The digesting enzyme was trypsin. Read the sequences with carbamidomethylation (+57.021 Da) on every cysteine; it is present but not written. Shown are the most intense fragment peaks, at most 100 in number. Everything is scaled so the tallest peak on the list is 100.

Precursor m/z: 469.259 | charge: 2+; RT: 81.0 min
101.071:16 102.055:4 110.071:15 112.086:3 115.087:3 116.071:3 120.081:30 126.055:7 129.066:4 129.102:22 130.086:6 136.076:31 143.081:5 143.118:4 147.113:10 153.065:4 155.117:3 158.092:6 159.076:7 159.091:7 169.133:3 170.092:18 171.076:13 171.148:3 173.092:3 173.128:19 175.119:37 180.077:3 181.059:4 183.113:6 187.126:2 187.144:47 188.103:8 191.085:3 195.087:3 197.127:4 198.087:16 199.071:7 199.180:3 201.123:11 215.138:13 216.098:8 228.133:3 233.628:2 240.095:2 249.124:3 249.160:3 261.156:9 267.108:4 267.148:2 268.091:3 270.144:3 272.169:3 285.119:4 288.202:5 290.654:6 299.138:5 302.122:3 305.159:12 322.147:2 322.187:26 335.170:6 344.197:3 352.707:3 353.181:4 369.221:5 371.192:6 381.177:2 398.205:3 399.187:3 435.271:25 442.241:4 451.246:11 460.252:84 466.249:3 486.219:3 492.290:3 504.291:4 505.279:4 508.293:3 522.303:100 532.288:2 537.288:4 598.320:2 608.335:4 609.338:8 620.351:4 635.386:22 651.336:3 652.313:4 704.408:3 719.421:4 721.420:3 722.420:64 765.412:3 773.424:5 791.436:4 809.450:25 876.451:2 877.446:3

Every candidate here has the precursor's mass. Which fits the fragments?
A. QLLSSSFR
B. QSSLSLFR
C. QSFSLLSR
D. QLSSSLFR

QSSLSLFR (B).

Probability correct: 99%
Annotated peaks:
101.071 → a1+
112.086 → imm. R-NH3
120.081 → imm. F
158.092 → y1-NH3+
173.128 → internal SL-CO
175.119 → y1+
183.113 → internal SL-H2O
188.103 → a2+
198.087 → b2-H2O+
199.071 → b2-NH3+
201.123 → internal SL
216.098 → b2+
285.119 → b3-H2O+
305.159 → y2-NH3+
322.187 → y2+
352.707 → y6-H2O++
398.205 → b4-H2O+
399.187 → b4-NH3+
435.271 → y3+
460.252 → parent-H2O++
486.219 → b5-NH3+
504.291 → y4-H2O+
505.279 → y4-NH3+
522.303 → y4+
598.320 → b6-H2O+
635.386 → y5+
704.408 → y6-H2O+
722.420 → y6+
791.436 → y7-H2O+
809.450 → y7+